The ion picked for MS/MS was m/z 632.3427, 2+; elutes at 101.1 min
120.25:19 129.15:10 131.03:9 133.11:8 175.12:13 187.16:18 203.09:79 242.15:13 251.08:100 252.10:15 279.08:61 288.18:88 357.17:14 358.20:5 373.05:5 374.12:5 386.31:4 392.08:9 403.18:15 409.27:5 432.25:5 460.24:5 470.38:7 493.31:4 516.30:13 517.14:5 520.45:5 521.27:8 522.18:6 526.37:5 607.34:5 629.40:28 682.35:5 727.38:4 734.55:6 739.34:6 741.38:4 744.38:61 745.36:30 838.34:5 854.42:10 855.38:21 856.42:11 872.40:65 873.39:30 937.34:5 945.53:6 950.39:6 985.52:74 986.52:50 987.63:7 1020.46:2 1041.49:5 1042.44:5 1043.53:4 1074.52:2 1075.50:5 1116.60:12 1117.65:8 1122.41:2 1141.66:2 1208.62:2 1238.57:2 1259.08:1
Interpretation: FMLQDLIDLR - 0.85 or FMLQDIIDLR - 0.15
I/L variants: identical fragment masses.
Mods: none
Molecular formula: C57H94N14O16S
Calculated mass: 1262.6693 Da
Precursor mass error: +1.2 ppm
Precursor neutral mass: 1262.671 Da
Stretches of unproven order: none
Matched peaks for the first candidate: [(175.12, "y1"), (251.08, "a2"), (279.08, "b2"), (288.18, "y2"), (374.12, "b3-H2O"), (386.31, "y3-NH3"), (392.08, "b3"), (403.18, "y3"), (493.31, "y8^2"), (516.30, "y4"), (517.14, "y4 M+1"), (607.34, "a5"), (629.40, "y5"), (727.38, "y6-NH3"), (744.38, "y6"), (745.36, "y6 M+1"), (854.42, "y7-H2O"), (855.38, "y7-NH3"), (856.42, "y7-NH3 M+1"), (872.40, "y7"), (873.39, "y7 M+1"), (985.52, "y8"), (986.52, "y8 M+1"), (1116.60, "y9"), (1117.65, "y9 M+1")]

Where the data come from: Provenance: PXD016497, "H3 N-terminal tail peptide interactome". Derived from Xenopus laevis. The sample: material: egg extract; extract: biotinylated H3.3 N-terminal tail peptide pull-down, streptavidin beads. The digest was prepared with trypsin. Recorded with HCD fragmentation (instrument: Orbitrap Fusion). The fragment scans are low resolution (about ±0.5 m/z).